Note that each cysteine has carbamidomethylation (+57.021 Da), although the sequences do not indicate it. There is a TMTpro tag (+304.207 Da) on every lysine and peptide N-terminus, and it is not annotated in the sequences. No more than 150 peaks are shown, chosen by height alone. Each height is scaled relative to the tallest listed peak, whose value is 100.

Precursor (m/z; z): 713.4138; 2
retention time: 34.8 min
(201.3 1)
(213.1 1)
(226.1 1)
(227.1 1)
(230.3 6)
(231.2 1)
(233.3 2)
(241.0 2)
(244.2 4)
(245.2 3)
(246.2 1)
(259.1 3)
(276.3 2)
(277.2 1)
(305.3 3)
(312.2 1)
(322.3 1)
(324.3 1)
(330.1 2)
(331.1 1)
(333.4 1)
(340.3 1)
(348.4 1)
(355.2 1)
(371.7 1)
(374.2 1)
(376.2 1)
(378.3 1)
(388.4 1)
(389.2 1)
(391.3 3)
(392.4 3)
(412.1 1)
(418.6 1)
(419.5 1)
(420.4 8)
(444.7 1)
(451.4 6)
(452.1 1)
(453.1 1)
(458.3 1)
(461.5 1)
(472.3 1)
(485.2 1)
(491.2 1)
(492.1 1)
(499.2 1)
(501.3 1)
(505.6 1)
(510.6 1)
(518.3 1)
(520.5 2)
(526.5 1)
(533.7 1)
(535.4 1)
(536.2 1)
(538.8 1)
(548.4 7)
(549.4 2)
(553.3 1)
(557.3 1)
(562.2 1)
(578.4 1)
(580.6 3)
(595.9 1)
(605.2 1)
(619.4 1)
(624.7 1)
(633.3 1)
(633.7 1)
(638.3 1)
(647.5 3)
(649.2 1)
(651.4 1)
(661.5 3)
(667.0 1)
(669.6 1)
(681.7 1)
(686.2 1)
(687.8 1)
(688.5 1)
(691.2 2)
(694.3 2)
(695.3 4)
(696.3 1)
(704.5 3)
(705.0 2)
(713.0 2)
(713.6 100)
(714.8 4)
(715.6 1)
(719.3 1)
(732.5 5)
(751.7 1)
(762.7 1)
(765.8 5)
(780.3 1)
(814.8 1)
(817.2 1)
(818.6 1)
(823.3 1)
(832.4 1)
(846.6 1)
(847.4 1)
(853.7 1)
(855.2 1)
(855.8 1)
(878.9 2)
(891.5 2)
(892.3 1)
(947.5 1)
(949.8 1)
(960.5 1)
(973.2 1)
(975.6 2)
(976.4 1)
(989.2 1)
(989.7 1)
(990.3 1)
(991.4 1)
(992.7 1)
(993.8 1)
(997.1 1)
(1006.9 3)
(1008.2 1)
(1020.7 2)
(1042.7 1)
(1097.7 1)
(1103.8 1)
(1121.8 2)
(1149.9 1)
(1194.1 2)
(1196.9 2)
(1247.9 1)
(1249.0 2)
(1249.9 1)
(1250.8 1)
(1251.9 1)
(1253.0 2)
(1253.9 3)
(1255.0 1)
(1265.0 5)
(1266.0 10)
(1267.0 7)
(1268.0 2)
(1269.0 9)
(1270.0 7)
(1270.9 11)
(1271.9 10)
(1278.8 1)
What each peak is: 451.4 y1 | 580.6 y2 | 765.8 y4 | 420.4 b1 | 548.4 b2 | 661.5 b3 | 732.5 b4 | 846.6 b5 | 975.6 b6 | 989.7 y6-NH3 | 392.4 a1 | 520.5 a2 | 704.5 precursor-H2O²⁺ | 549.4 b2 M+1 | 847.4 b5 M+1 | 976.4 b6 M+1
Likeliest peptide: DQIANEK
Match confidence: 0.99
Lower-ranked matches: -
PTMs: only the fixed ones
Formula: C49[13C]14H106N12[15N]4O20
Monoisotopic mass: 1424.8120 Da
Precursor error: +0.7 ppm
Matched intensity: 14%
Cleavages seen: 6 of 6
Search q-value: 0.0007
Protein's organism: Mus musculus
Neutral mass: 1424.813 Da
Residues the ladder does not order: none

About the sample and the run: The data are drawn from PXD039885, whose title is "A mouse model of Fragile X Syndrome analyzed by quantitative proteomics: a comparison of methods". Derived from Mus musculus. Experimental condition: material: cerebellum; tmt mix: wild type and Fmr1 knockout. Protein cleavage by trypsin. Instrument: Orbitrap Eclipse; fragmentation: HCD. The fragment scans are low resolution (about ±0.5 m/z).